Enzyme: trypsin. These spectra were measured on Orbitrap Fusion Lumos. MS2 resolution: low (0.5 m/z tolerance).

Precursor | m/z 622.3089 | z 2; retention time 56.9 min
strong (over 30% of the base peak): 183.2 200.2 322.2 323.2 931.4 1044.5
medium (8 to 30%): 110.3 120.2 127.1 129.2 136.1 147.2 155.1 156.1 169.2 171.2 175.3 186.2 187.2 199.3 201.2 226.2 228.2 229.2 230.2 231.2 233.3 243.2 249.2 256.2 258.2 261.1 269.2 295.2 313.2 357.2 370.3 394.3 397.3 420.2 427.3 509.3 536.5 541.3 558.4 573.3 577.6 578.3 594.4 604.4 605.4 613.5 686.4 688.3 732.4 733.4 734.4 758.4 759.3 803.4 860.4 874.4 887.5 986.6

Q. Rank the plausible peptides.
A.
#1 AQLGDAFNGTIH (99%)

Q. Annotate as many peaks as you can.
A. y1 (156.1) | y2 (269.2) | y4 (427.3) | y5 (541.3) | y6 (688.3) | y7 (759.3) | y9 (931.4) | y10 (1044.5) | b2 (200.2) | b3 (313.2) | b2-NH3 (183.2) | b3-H2O (295.2) | b7-NH3 (686.4) | y3 or b4 (370.3) | y8 or b9 (874.4) | precursor-H2O(2+) (613.5) | imm(F) (120.2)

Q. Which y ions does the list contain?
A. y1, y2, y4, y5, y6, y7, y9 and y10.